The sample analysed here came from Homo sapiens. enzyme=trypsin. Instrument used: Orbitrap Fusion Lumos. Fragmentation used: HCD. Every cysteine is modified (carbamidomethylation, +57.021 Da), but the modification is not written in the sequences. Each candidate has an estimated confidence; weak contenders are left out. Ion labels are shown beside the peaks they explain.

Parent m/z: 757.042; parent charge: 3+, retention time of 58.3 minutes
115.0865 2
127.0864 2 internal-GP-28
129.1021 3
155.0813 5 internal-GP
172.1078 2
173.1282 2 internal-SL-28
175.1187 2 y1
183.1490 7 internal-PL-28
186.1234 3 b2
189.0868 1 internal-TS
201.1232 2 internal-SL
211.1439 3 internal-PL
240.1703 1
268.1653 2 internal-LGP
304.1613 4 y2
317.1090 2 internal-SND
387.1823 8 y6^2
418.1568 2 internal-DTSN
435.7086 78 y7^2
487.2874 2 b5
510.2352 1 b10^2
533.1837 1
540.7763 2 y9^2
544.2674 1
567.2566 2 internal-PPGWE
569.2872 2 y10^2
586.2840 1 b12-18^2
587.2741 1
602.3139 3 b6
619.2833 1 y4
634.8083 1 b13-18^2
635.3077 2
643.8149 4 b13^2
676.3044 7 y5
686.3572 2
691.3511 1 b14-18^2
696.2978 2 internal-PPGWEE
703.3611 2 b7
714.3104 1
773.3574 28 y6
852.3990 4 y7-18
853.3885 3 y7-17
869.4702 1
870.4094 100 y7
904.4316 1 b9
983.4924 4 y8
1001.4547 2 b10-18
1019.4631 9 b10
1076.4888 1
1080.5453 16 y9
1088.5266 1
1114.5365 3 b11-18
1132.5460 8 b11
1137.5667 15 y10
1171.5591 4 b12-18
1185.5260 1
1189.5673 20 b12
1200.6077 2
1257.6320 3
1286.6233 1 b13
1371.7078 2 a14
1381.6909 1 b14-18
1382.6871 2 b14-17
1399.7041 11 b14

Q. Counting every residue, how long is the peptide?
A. Its length is 21 residues.

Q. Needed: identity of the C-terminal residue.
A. R (arginine).

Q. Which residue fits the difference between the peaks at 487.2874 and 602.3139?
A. The separation is 115.0265, consistent with aspartate (D) at residue mass 115.0269.

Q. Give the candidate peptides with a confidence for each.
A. {"GKTSLDTSNDLGPLPPGWEER": "secure"}

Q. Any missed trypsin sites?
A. 1 (after K2).

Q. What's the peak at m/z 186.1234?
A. m/z 186.1234: b2, the first 2 residues (GK), charge 1+.

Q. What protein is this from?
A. E3 ubiquitin-protein ligase NEDD4 (NEDD4, P46934), residues 881 to 901.